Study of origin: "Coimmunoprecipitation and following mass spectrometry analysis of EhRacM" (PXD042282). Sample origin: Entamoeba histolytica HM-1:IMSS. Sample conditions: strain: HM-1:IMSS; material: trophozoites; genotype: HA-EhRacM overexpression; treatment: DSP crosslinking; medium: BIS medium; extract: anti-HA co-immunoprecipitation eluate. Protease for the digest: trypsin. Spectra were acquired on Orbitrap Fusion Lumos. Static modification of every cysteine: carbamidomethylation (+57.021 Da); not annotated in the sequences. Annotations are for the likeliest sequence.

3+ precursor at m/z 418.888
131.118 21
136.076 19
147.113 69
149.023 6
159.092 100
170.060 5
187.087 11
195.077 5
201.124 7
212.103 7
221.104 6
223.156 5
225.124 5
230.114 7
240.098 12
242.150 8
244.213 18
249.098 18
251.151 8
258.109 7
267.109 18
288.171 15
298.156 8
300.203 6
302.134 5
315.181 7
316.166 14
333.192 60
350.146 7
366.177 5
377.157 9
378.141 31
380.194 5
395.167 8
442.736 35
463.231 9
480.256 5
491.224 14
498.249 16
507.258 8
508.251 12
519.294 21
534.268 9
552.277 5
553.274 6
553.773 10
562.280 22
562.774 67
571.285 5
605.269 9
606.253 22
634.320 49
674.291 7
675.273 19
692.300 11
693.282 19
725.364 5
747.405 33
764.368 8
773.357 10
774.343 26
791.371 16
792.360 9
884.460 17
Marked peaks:
147.113	y1
333.192	y2
519.294	y4
634.320	y5
747.405	y6
884.460	y7
442.736	y7 2+
507.258	y8 2+
571.285	y9 2+
242.150	b2
508.251	b4
315.181	y2-H2O
316.166	y2-NH3
498.249	y8-H2O 2+
562.280	y9-H2O 2+
562.774	y9-NH3 2+
225.124	b2-NH3
491.224	b4-NH3
480.256	a4
223.156	int(HI-CO)
230.114	int(QE-CO)
240.098	int(QE-H2O)
249.098	int(EH-H2O)
251.151	int(HI)
258.109	int(QE)
267.109	int(EH)
302.134	int(DSV)
366.177	int(HID)
377.157	int(QEH-H2O)
380.194	int(EHI)
395.167	int(QEH)
159.092	W immonium
Top hit: IQEHIDSVWK, probability 99%
Calculated mass: 1253.6404 Da | Intensity explained: 64% | Cleavages seen: 8 of 9 | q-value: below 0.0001 | Measured neutral mass: 1253.642 Da | Residues whose order the peaks leave open: S7-V8